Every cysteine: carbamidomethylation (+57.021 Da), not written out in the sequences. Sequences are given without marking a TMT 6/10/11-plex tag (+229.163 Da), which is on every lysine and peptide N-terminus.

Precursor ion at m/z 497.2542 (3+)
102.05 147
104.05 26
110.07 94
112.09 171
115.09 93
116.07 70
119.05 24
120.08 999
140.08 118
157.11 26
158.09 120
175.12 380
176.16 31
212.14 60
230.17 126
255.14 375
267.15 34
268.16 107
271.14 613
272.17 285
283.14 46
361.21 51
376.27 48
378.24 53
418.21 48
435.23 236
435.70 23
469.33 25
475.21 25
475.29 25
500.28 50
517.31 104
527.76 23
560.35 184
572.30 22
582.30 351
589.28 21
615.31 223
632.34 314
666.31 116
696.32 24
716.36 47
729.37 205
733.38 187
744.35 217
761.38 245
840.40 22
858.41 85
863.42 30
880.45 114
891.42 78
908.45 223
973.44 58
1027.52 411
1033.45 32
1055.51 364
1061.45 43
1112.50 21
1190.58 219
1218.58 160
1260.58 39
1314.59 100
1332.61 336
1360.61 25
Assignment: MRDEFFYPR - confident, 99%
Mods: only the fixed ones
Error: +1.4 ppm
Intensity explained: 73%
Order not fixed by the main ion series: none
Fragment annotation:
102.05 imm(E)
104.05 imm(M)
112.09 imm(R-NH3)
120.08 imm(F)
157.11 y1-H2O
158.09 y1-NH3
175.12 y1
230.17 tag ion
255.14 y2-NH3
272.17 y2
283.14 y4-NH3 2+
361.21 b1
418.21 y3-NH3
435.23 y3
500.28 b2-NH3
517.31 b2
582.30 y4
615.31 b3-NH3
632.34 b3
729.37 y5
733.38 a4
744.35 b4-NH3
761.38 b4
840.40 y6-H2O
858.41 y6
880.45 a5
891.42 b5-NH3
908.45 b5
973.44 y7
1027.52 a6
1055.51 b6
1190.58 a7
1218.58 b7

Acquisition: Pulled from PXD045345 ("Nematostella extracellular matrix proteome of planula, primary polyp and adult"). Taxonomy: Nematostella vectensis. Mesoglea decellularized with N-lauryl-sarcosinate and water washes; proteins solubilized in 1 M DTT at 90 °C, TCA precipitated, SP3 trypsin digestion, TMT10plex labelling pooled as TMT9plex, offline high pH RP fractionation, LC-MS/MS on Q Exactive. Conditions of this sample: material: decellularized mesoglea (extracellular matrix). Protease for the digest: trypsin. Acquisition instrument: Q Exactive.